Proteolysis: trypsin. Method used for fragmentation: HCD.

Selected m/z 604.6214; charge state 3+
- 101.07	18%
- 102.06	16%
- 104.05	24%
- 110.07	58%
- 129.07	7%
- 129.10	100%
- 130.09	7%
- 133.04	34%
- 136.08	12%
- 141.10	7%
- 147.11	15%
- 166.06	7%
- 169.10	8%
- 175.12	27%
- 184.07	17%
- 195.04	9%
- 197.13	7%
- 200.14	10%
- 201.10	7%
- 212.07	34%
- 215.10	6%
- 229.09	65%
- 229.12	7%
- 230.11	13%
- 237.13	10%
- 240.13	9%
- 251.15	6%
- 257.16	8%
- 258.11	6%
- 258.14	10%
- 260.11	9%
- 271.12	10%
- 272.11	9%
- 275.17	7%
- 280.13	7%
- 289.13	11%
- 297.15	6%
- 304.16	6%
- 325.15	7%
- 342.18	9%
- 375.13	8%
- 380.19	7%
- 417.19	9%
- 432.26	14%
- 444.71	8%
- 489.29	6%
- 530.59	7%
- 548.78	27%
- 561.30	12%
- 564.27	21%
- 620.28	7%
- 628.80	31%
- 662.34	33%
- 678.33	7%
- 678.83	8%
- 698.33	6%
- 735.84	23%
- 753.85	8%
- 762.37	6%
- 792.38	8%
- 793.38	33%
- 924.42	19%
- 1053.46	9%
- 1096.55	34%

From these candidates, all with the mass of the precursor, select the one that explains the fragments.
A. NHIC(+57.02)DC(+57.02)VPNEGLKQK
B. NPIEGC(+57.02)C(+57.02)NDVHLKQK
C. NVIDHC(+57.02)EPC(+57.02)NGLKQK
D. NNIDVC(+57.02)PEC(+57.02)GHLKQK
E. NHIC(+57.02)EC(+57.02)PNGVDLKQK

Chosen: D (NNIDVC(+57.02)PEC(+57.02)GHLKQK).

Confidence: 0.99
Peak assignments: imm(Q) 101.07, imm(E) 102.06, imm(H) 110.07, y1-H2O 129.10, y1-NH3 130.09, imm(C(cam)) 133.04, y1 147.11, a2 201.10, b2-NH3 212.07, b2 229.09, y2-H2O 257.16, y2-NH3 258.14, y2 275.17, b3-NH3 325.15, b3 342.18, internal DVC(+57.02) 375.13, y9^2 548.78, y10-NH3^2 620.28, y10^2 628.80, y11^2 678.33, y11^2 iso1 678.83, y12^2 735.84, y13^2 792.38, y9 1096.55